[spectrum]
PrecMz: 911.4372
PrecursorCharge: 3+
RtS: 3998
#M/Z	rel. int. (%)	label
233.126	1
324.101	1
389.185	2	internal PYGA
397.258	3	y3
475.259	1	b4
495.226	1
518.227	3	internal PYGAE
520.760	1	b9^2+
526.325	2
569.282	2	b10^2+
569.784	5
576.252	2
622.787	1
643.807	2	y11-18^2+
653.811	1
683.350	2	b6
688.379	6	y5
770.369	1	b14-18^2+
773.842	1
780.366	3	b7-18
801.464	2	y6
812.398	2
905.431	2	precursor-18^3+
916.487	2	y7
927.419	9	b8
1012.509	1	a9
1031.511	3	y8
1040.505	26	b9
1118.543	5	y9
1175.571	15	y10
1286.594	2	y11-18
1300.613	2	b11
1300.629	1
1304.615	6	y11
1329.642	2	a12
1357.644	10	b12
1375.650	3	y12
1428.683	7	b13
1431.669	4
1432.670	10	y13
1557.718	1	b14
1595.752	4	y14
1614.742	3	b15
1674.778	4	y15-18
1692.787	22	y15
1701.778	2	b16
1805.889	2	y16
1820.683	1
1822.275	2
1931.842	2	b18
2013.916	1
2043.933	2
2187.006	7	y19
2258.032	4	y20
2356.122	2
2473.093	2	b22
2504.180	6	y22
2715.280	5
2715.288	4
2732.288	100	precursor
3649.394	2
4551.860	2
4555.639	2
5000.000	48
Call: IDFVAHDEIPYGAEGSDDIYQHIK
Assignment confidence: confident, 99%
Other candidates: none close
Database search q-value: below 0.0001
Neutral mass: 2731.290 Da
Order not fixed by the main ion series: I1-D2, F3-V4, D7-E8, Y20-Q21, I23-K24

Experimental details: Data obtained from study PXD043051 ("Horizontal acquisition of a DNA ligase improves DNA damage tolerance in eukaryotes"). The sample analysed here came from Adineta vaga. Experimental condition: material: whole animal soluble protein extract. The digesting enzyme was trypsin. Acquired on timsTOF Pro.